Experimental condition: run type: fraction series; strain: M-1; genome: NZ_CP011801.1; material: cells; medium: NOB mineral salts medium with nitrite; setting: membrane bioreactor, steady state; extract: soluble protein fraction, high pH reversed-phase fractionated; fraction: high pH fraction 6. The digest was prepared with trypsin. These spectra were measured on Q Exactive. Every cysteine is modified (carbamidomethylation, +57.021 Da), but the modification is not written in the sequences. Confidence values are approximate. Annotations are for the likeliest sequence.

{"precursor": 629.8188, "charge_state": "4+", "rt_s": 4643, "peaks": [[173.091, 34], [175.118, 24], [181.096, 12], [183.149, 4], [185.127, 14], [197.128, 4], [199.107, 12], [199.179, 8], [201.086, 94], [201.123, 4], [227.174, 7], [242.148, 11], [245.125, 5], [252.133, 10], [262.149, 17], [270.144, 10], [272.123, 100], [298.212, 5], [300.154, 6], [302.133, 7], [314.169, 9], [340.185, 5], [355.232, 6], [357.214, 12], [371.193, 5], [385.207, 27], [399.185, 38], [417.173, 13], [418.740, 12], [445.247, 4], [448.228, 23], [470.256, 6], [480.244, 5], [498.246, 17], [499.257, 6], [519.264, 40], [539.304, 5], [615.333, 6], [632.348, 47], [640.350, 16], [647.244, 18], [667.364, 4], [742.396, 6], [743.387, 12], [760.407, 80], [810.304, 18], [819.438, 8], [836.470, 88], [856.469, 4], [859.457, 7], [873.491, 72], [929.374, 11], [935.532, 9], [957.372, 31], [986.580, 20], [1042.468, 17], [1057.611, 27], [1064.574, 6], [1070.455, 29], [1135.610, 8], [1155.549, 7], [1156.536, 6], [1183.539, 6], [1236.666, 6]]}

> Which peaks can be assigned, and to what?
y1 +R: 175.118
y4 +NLH: 539.304
y5 +T: 640.350
y7 +PV: 836.470
y7²⁺: 418.740
y8 +V: 935.532
y9 +E: 1064.574
y10 +A: 1135.610
y11 +T: 1236.666
y12²⁺ +P: 667.364
y12³⁺: 445.247
b5: 647.244
b6 +Y: 810.304
b7 +F: 957.372
b8 +L: 1070.455
b9 +I: 1183.539
y7-NH3: 819.438
a7: 929.374
a8: 1042.468
a9: 1155.549
internal PTA-H2O: 252.133
internal PTA: 270.144
internal AEV: 300.154
internal TAE: 302.133
internal PTAE: 399.185

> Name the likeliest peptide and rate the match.
MRDEDYFLIPTAEVPVTNLHR (0.99)
Further peaks fit a co-eluting peptide: AEALLQLAWSR [z=2] - b2 201.086, y2 262.149, b3 272.123, b4 385.207, y3 448.228, y4 519.264, y5 632.348, y6 760.407, y7 873.491, y8 986.580, y9 1057.611